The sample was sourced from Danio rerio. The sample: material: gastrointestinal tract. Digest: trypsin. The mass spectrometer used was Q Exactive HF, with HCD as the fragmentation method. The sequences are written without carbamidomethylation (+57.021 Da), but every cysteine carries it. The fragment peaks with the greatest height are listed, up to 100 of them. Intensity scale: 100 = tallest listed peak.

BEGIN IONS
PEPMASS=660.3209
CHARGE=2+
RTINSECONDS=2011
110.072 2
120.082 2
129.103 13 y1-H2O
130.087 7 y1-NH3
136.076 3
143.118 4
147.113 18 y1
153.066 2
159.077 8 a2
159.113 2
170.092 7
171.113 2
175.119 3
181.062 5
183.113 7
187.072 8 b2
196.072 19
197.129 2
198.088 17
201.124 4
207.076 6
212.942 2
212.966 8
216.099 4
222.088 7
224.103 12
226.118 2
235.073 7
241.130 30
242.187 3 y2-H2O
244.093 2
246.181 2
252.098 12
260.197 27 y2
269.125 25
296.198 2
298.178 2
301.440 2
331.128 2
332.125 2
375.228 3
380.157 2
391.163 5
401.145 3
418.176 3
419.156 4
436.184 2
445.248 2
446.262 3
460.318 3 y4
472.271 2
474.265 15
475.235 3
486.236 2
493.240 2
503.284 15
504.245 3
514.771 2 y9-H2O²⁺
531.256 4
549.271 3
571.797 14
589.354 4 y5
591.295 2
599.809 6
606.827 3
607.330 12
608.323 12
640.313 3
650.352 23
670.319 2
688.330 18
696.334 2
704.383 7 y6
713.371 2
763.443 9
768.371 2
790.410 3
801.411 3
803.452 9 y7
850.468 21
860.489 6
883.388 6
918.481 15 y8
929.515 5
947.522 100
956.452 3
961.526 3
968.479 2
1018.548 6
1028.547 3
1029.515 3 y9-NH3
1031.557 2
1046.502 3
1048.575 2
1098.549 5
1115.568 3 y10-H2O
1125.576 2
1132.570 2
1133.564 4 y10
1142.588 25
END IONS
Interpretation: DASQDVDESIIK
Conf.: 0.99
PTMs: none | Calculated mass: 1318.6252 Da | Mass error: +1.5 ppm | Intensity explained: 18% | Bond coverage: 8 of 11 | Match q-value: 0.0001 | Species: Danio rerio | Order not fixed by the main ion series: D1-A2, S3-Q4, S9-I10